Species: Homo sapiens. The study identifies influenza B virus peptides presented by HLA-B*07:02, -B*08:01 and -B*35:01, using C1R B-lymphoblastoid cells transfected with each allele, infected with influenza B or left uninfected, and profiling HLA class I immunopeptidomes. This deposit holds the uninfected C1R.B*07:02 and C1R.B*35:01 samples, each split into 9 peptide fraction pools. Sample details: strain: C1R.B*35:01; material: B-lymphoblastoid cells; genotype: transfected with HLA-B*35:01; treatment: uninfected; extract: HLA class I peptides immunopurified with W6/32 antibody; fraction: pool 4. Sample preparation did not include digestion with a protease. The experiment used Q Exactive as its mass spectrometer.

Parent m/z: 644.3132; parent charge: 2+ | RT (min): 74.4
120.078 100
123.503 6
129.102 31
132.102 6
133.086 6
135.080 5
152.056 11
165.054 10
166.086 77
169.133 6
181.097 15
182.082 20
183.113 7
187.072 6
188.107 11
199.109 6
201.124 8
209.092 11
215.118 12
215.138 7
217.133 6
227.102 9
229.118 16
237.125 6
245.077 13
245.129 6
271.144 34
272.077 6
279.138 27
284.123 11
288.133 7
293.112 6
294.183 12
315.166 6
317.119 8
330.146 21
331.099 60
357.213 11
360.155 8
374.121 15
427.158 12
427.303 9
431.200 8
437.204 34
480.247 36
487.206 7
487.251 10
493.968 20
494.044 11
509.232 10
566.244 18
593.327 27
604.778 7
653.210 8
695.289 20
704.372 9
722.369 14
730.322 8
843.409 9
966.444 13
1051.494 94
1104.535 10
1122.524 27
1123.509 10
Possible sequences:
- [Gln->pyro-Glu]-QPLDEELKDAF: 0.99
Mods: cyclisation to pyroglutamate on the N-terminus
Chemical formula: C58H86N12O21
Intensity explained: 56%
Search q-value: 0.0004
Protein: Sodium/potassium-transporting ATPase subunit alpha-1 (ATP1A1, P05023)
Residues: 528-538
Taxon: Homo sapiens
Precursor neutral mass: 1286.612 Da
Residues whose order the peaks leave open: Q1-P2, K8-D9
Annotation:
m/z 120.078: immonium F
m/z 166.086: y1
m/z 181.097: a2
m/z 187.072: internal-DA
m/z 201.124: internal-LD-CO
m/z 209.092: b2
m/z 229.118: internal-LD
m/z 237.125: y2
m/z 245.077: internal-DE
m/z 294.183: a3
m/z 315.166: internal-KDA
m/z 357.213: internal-LKD
m/z 374.121: internal-DEE
m/z 437.204: b4
m/z 480.247: y4
m/z 487.206: internal-LDEE
m/z 566.244: b5
m/z 593.327: y5
m/z 695.289: b6
m/z 704.372: y6-H2O
m/z 722.369: y6
m/z 966.444: y8
m/z 1051.494: b9
m/z 1104.535: b10-H2O
m/z 1122.524: b10